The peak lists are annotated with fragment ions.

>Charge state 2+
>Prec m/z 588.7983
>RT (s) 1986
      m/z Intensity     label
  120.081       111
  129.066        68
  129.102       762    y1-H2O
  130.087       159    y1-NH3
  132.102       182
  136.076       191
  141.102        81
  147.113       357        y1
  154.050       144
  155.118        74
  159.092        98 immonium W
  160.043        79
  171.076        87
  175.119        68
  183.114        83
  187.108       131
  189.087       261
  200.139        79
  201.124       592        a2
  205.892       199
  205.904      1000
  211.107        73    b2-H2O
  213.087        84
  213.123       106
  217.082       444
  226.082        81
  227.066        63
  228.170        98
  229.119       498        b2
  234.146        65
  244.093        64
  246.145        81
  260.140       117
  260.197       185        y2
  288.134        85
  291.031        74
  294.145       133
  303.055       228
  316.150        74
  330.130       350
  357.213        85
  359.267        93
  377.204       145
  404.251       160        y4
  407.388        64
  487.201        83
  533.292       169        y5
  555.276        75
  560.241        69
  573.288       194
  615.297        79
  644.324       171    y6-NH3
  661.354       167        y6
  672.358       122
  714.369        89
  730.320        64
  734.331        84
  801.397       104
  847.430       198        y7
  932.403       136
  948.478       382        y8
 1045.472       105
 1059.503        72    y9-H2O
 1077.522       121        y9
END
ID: VETWQEGSLK, probability 99%
Formula: C52H81N13O18; Share of listed intensity explained: 39%; Cleavages seen: 8 of 9; Measured neutral mass: 1175.582 Da; Peptide ends: one end was not made by the enzyme; Order taken from the database: G7-S8

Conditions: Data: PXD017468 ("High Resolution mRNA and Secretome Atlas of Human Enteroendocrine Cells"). Derived from Homo sapiens. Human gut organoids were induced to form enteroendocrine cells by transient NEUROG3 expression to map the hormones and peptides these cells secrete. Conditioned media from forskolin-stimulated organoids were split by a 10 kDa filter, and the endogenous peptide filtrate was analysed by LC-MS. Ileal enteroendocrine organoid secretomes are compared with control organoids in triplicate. Sample conditions: material: organoid conditioned medium; treatment: forskolin; dose: 10 µM; time: 24 h secretion after 5 days differentiation; extract: 10 kDa filtrate, endogenous peptides. The sample was digested using trypsin. The instrument was Q Exactive HF, and the fragmentation method was HCD.